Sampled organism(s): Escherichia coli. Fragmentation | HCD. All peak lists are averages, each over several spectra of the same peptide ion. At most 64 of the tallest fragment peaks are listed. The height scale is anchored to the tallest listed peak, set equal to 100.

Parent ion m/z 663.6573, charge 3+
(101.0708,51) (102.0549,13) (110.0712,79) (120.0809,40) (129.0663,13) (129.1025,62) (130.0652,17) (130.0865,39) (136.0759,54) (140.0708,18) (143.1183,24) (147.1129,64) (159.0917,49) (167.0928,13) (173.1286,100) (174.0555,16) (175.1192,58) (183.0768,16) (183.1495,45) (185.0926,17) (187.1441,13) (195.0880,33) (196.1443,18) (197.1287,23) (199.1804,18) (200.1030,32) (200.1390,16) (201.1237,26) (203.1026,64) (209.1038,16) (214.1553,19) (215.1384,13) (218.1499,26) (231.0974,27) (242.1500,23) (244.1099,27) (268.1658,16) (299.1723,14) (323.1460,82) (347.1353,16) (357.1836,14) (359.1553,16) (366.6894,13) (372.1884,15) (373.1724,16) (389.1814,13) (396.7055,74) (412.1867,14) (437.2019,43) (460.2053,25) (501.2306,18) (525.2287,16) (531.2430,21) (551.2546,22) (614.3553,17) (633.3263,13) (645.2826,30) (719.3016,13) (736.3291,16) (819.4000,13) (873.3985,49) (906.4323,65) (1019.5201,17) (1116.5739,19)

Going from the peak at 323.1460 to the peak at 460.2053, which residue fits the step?
gap=137.0593; residue=histidine (H); residue mass=137.0589

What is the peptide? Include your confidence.
GHQHANLDPLGLW[+31.9898]QQDK
How sure: very high

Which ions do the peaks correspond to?
y1 147.1129
y5 736.3291
y7 906.4323
y8 1019.5201
y9 1116.5739
b2 195.0880
b3 323.1460
b4 460.2053
b5 531.2430
b6 645.2826
b8 873.3985
b8 2+ 437.2019
y1-H2O 129.1025
y1-NH3 130.0865
y3-H2O 372.1884
y3-NH3 373.1724
y4-NH3 501.2306
y5-NH3 719.3016
a2 167.0928
internal PLG 268.1658
internal ANL 299.1723
internal GLW[+31.9898] 389.1814
immonium Q 101.0708
immonium H 110.0712
immonium W 159.0917

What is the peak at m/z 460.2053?
The ion observed at m/z 460.2053 is b4. It represents the first 4 residues (GHQH), charge 1+.

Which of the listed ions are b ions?
b2, b3, b4, b5, b6 and b8.

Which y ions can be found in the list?
y1, y5, y7, y8 and y9.